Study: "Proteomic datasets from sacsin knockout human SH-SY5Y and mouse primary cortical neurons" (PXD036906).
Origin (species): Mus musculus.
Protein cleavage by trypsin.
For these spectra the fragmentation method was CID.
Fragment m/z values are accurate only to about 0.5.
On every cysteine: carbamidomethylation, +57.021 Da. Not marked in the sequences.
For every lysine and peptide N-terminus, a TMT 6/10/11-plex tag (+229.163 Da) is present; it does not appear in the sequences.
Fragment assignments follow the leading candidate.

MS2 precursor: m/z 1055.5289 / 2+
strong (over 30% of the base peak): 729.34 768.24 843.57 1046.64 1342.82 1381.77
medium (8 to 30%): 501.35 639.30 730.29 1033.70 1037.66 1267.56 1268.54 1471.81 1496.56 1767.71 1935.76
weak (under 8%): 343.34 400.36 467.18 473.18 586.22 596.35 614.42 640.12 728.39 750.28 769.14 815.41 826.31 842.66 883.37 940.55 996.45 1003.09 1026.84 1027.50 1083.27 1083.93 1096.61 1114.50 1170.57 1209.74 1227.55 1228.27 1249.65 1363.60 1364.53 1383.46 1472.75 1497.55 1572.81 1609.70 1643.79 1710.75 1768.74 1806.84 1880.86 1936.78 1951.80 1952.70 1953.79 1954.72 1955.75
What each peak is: y3 at 467.18 | y5 at 639.30 | y6 at 768.24 | y7 at 883.37 | y8 at 996.45 | y10 at 1170.57 | y11 at 1267.56 | y12 at 1381.77 | y13 at 1496.56 | y14 at 1609.70 | y15 at 1710.75 | y16 at 1767.71 | b1 at 343.34 | b2 at 400.36 | b3 at 501.35 | b4 at 614.42 | b5 at 729.34 | b6 at 843.57 | b7 at 940.55 | b8 at 1027.50 | b9 at 1114.50 | b10 at 1227.55 | b11 at 1342.82 | b12 at 1471.81 | b13 at 1572.81 | b14 at 1643.79 | b15 at 1806.84 | b16 at 1935.76 | y6-H2O at 750.28 | y11-H2O at 1249.65 | y12-H2O at 1363.60 | b4-H2O at 596.35 | b6-NH3 at 826.31 | b9-H2O at 1096.61 | b10-H2O at 1209.74 | a3 at 473.18 | a6 at 815.41 | prec-H2O++ at 1046.64 | y5 isotope at 640.12 | b5 isotope at 730.29 | y6 isotope at 769.14 | y11 isotope at 1268.54 | b12 isotope at 1472.75 | y13 isotope at 1497.55 | y16 isotope at 1768.74 | b16 isotope at 1936.78
What it could be:
1) LGTLDNPSSLDETAYER | firm, 99%
Mods: only the fixed ones
Chemical formula: C87[13C]4H145N22[15N]O34
Theoretical neutral mass: 2109.0429 Da
Mass error: +0.2 ppm
Protein: Frataxin, mitochondrial (Fxn, O35943)
Species: Mus musculus